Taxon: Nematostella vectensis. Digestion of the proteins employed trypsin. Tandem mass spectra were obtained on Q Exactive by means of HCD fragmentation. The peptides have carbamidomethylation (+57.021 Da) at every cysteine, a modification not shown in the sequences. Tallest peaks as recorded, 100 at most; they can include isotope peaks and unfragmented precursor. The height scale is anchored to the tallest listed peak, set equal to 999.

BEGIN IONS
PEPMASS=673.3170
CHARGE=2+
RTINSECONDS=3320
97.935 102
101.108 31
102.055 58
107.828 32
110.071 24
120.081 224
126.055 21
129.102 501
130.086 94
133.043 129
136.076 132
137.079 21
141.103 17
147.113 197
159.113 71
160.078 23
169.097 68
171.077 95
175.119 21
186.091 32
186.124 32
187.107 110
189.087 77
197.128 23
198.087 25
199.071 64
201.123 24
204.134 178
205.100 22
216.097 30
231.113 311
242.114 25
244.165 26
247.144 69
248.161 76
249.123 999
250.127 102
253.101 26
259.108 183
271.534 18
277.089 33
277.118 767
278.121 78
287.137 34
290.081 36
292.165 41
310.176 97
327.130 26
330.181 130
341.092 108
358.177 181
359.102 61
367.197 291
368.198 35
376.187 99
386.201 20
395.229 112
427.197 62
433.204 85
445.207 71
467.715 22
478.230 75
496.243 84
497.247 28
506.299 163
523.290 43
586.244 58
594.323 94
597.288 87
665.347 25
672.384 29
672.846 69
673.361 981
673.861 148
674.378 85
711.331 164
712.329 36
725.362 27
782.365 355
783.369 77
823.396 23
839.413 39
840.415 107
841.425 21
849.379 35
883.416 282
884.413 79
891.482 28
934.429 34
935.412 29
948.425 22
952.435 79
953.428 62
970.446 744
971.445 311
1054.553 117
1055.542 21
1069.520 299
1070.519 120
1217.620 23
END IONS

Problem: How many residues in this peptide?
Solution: Residues: 12.

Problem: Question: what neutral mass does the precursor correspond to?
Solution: Take the m/z, subtract 1.00728, multiply what remains by 2, and you get 1344.619 Da.

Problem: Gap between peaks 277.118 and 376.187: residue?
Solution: A gap of 99.069 fits valine (V), residue mass 99.068.

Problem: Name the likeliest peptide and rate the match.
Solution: {"EFVSTANTEYGK": "99%"}

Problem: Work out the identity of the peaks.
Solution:
147.11	y1
204.13	y2
367.20	y3
496.24	y4
597.29	y5
711.33	y6
782.37	y7
883.42	y8
970.45	y9
1069.52	y10
277.12	b2
376.19	b3
129.10	y1-H2O
130.09	y1-NH3
186.12	y2-H2O
187.11	y2-NH3
478.23	y4-H2O
433.20	y8-H2O++
952.44	y9-H2O
259.11	b2-H2O
358.18	b3-H2O
445.21	b4-H2O
102.06	a1
249.12	a2
171.08	internal ST-H2O
189.09	internal ST
198.09	internal NT-H2O
216.10	internal NT
247.14	internal FV
287.14	internal TAN
101.11	imm K
120.08	imm F
136.08	imm Y
137.08	imm Y 13C
250.13	a2 13C
278.12	b2 13C
368.20	y3 13C
497.25	y4 13C
712.33	y6 13C
783.37	y7 13C
884.41	y8 13C
971.45	y9 13C
1070.52	y10 13C

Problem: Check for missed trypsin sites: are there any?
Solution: None.